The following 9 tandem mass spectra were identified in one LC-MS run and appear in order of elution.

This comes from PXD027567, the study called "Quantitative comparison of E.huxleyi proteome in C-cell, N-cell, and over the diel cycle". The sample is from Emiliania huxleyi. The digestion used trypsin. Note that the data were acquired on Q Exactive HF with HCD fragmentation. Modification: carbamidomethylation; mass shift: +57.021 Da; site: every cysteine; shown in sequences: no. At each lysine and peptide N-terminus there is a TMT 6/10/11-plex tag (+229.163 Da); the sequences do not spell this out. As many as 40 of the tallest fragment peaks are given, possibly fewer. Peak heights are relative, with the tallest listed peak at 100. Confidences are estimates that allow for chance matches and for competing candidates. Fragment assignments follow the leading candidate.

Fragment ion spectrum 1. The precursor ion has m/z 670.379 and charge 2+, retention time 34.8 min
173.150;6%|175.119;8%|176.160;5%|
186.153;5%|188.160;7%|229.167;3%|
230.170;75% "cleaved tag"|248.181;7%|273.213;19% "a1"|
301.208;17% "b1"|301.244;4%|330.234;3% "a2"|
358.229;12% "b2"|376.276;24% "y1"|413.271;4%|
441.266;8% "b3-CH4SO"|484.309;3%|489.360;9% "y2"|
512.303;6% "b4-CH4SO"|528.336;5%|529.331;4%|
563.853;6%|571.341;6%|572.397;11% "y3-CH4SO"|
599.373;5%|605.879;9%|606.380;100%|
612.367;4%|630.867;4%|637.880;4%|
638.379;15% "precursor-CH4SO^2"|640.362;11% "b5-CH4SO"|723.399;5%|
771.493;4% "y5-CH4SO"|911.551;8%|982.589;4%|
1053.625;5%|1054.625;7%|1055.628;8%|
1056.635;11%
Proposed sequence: AGM(ox)AQM(ox)LK (98%)

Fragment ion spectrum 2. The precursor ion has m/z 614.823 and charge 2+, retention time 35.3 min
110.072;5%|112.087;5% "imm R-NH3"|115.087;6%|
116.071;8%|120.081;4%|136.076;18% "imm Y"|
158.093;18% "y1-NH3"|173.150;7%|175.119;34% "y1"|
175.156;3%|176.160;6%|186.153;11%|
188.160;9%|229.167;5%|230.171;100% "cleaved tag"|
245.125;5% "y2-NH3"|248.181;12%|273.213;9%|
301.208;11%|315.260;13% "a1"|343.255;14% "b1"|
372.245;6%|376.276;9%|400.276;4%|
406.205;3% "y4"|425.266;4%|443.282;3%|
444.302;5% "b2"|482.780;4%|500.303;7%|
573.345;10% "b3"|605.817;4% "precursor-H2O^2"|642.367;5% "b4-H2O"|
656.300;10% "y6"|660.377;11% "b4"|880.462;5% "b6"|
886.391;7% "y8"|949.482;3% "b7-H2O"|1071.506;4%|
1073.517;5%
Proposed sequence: LTESYGSSR (99%)

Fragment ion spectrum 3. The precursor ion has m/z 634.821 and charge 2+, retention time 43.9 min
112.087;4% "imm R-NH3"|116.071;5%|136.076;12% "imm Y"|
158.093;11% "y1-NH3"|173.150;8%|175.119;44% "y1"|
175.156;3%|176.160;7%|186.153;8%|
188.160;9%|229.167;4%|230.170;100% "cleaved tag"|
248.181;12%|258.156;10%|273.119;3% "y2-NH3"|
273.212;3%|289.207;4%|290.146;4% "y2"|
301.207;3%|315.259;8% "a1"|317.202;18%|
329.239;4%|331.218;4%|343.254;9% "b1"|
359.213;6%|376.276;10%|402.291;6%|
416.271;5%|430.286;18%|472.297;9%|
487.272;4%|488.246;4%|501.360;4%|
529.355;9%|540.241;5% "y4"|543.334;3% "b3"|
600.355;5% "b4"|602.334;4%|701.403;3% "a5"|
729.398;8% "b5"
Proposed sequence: LAEGEYSDR (98%)

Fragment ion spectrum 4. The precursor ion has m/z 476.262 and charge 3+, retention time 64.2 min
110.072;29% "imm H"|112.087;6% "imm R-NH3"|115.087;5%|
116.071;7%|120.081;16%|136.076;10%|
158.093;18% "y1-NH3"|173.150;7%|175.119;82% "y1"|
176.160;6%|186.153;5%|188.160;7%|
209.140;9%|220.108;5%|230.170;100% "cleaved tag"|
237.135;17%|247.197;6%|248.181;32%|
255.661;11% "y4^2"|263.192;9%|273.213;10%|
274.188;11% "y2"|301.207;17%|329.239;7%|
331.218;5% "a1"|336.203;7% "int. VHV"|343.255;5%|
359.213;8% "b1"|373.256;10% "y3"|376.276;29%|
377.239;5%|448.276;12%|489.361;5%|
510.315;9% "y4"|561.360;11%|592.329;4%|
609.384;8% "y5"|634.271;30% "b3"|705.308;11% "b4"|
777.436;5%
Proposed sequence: ECDAIVHVVR (99%)

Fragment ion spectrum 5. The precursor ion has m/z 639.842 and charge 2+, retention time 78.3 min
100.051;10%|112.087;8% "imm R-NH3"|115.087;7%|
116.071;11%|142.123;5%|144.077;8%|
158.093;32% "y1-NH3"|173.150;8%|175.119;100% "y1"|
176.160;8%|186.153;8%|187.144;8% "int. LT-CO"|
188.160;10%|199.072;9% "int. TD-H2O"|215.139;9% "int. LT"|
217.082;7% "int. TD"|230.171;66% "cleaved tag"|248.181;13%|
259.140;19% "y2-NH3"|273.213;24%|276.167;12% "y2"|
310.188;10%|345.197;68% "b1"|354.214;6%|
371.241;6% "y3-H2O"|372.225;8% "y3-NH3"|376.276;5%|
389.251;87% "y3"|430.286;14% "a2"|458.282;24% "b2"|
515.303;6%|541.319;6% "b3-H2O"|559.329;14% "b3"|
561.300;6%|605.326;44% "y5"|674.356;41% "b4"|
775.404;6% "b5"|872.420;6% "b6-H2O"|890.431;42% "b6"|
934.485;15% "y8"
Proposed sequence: DLTDTDLTR (99%)

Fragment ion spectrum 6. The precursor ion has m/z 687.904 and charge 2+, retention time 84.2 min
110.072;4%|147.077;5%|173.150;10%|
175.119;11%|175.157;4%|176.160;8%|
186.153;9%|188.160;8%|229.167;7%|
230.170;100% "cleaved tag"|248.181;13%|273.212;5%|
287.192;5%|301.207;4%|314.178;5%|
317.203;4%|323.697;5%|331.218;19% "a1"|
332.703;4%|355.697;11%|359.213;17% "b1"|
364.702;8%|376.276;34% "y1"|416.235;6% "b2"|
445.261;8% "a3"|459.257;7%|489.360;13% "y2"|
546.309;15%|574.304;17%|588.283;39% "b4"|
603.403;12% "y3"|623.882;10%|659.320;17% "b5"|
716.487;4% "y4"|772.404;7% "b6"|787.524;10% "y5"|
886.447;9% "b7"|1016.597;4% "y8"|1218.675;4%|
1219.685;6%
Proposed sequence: EGGDAINLK (99%)

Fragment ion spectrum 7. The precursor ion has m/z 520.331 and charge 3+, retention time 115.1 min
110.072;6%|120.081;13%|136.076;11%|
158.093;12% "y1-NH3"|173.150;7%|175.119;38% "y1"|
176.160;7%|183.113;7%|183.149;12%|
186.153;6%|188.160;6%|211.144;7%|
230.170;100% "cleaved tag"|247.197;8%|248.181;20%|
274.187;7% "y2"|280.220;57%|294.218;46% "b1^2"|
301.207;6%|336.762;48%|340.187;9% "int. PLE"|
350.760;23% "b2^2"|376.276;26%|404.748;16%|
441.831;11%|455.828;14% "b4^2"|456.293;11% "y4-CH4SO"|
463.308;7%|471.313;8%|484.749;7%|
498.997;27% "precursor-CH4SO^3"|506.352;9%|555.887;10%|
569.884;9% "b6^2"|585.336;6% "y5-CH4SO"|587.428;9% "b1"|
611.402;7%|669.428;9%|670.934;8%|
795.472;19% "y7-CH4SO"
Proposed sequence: KIPLEVM(ox)VR (99%)

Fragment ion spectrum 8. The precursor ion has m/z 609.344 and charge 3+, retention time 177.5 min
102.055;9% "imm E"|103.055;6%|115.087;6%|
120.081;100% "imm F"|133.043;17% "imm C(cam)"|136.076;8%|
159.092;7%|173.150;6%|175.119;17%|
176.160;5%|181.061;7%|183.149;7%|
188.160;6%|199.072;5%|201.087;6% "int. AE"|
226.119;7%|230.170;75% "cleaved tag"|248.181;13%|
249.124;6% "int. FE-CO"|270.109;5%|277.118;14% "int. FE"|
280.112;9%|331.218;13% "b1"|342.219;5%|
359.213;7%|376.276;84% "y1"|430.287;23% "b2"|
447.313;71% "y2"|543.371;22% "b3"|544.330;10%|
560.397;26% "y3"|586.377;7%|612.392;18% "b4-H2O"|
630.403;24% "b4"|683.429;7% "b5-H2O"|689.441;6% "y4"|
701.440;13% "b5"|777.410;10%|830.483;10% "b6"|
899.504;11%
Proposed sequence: TVLSAECFELAK (99%)

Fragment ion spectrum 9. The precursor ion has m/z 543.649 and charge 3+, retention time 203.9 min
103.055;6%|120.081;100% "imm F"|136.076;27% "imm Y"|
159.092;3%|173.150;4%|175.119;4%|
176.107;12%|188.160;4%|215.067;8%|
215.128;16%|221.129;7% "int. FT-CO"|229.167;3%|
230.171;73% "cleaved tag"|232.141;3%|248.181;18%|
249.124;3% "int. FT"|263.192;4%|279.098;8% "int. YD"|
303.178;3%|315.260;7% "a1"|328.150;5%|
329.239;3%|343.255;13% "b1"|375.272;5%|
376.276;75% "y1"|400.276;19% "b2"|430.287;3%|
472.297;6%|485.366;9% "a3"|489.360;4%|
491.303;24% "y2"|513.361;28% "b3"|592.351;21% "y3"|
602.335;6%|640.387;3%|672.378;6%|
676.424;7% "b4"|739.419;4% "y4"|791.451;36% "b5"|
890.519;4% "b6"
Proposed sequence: LGLYDVFTDK (99%)